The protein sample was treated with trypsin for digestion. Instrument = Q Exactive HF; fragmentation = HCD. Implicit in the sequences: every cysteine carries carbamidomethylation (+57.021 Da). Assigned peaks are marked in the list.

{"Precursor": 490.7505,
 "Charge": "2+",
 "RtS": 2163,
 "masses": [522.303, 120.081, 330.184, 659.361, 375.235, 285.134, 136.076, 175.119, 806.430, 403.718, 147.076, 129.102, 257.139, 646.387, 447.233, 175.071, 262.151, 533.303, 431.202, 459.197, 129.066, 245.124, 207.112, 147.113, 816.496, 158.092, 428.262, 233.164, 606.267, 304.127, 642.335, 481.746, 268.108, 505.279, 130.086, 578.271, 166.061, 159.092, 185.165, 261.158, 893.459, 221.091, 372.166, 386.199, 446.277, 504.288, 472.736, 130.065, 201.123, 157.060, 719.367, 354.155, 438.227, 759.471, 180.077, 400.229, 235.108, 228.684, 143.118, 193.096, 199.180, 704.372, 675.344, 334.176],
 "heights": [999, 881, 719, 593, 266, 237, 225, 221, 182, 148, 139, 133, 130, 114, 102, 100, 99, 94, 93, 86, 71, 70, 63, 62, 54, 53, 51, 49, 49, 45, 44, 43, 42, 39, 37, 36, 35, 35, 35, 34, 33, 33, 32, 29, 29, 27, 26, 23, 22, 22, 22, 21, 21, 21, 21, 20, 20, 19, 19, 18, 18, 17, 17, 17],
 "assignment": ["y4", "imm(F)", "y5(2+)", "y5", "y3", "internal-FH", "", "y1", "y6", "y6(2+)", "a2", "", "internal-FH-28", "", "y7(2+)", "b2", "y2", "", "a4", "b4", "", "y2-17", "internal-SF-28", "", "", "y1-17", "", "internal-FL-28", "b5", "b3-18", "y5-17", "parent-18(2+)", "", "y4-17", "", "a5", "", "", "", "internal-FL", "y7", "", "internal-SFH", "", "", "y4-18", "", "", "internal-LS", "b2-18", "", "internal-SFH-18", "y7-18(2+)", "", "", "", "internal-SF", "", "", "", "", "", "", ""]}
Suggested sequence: SSFHFLSR - 0.99
Modified residues: none | Monoisotopic mass: 979.4876 Da | Precursor error: -1.1 ppm | Cleavages seen: 7 of 7 | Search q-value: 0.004 | Neutral mass: 979.486 Da | Order not shown by the fragments: none